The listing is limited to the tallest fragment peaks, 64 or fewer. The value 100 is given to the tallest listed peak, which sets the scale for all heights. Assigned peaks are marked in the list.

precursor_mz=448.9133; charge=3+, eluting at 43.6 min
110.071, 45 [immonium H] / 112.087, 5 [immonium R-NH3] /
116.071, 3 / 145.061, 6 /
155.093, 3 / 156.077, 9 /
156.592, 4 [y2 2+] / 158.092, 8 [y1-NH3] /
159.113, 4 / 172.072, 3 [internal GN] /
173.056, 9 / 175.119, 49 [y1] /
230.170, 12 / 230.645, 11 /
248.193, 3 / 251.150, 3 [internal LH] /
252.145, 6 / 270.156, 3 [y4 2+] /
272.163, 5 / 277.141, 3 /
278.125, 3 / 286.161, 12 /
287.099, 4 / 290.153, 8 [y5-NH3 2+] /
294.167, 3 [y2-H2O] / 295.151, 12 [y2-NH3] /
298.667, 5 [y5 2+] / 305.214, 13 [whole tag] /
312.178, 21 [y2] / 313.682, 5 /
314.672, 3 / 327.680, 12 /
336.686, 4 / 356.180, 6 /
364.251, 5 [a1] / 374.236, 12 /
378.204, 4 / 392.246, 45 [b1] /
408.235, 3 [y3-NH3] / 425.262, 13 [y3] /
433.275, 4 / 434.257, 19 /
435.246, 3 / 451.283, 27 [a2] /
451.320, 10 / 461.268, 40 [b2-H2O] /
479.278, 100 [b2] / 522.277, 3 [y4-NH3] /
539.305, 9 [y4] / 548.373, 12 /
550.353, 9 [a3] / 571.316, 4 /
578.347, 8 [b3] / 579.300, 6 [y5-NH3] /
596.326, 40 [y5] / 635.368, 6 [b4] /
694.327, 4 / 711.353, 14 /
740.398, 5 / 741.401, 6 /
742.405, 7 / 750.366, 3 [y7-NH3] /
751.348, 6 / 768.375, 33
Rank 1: [+304.2071]-SSVGNGNLHR
Conf.: 0.99
PTMs: a TMTpro tag on the N-terminus | Formula: C49[13C]7H94N18[15N]2O18 | Error: -3.7 ppm | Protein: Plakophilin-2 (PKP2, Q99959) | Protein positions: 70-79 | Measured neutral mass: 1343.718 Da | Order taken from the database: none

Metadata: Sample source (organism): Homo sapiens. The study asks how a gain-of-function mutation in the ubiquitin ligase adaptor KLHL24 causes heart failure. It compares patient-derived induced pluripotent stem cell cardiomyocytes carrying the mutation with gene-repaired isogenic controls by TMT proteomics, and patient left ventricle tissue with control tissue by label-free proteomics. Protein cleavage by trypsin. Peptides were fragmented with HCD and the spectra were recorded on Orbitrap Exploris 480.